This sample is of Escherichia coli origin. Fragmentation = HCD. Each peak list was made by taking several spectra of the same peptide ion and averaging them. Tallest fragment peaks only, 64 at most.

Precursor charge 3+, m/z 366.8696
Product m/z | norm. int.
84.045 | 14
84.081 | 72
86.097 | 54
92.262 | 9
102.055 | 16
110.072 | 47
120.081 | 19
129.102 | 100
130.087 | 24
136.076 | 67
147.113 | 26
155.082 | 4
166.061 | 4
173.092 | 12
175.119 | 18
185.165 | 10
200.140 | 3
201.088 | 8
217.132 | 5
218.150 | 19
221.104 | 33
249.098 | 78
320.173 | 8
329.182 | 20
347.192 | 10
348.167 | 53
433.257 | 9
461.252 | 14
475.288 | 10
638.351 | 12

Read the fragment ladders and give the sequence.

With m/z 366.8696 and charge 3+, the precursor has a neutral mass of 1097.587 Da.

y series, read from the C-terminus, beginning at water plus a proton (19.018):
y1 147.113: +128.095 = K
y2 218.150: +71.037 = A
y3 347.192: +129.042 = E
y4 475.288: +128.096 = K
y5 638.351: +163.063 = Y
Delta mass, final y ion to intact peptide (MH+): 460.24 = a gap, left open

Beginning at a proton (1.007), read the b ions from the N-terminus:
b2 249.098: +248.091 = perhaps M(+15.99) + T (order unknown)
b3 348.167: +99.069 = V
b4 461.252: +113.085 = L/I

Sequence with mass gaps: (248.091 Da)VLYKEAK. L = Leu or Ile.

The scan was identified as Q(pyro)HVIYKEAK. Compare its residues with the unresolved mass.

248.091 = Q(pyro)H (calculated 248.091)
Total: 1097.587 Da calculated, 1097.587 Da from the precursor.

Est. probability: 99%
Ions assigned:
  84.045 a1
  84.081 immonium K-NH3
  86.097 immonium L/I
  102.055 immonium E
  110.072 immonium H
  129.102 y1-H2O
  130.087 y1-NH3
  136.076 immonium Y
  147.113 y1
  173.092 int. EA-CO
  200.140 y2-H2O
  201.088 int. EA
  218.150 y2
  221.104 a2
  249.098 b2
  320.173 a3
  329.182 y3-H2O
  347.192 y3
  348.167 b3
  433.257 a4
  461.252 b4
  475.288 y4
  638.351 y5